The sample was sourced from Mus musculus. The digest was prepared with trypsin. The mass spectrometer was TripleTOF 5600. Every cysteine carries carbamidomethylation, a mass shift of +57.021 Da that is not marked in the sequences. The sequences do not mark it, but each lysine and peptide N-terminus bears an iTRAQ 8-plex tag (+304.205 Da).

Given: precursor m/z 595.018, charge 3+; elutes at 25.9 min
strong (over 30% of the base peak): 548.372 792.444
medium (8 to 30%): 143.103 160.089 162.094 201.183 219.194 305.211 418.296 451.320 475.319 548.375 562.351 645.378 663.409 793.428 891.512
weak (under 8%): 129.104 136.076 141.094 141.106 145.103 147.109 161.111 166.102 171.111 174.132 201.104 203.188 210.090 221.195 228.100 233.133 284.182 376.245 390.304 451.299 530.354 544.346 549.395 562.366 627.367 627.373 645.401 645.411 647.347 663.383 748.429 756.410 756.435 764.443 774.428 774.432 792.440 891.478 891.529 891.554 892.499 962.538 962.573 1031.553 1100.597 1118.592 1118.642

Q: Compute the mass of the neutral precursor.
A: Subtract 1.00728 from the m/z and multiply the result by 3: 1782.032 Da.

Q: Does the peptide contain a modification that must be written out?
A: No.

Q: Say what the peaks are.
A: 451.320 is y1; 548.372 is y2; 418.296 is b1; 475.319 is b2; 562.351 is b3; 792.440 is b5; 891.512 is b6; 962.538 is b7; 544.346 is b3-18; 774.428 is b5-18; 1118.592 is b9-18; 390.304 is a1; 764.443 is a5; 305.211 is tag ion

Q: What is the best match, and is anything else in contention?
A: LGSTEVASSVPK 99%

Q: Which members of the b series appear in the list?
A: b1, b2, b3, b5, b6 and b7.

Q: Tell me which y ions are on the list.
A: y1 and y2.

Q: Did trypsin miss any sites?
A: No, none.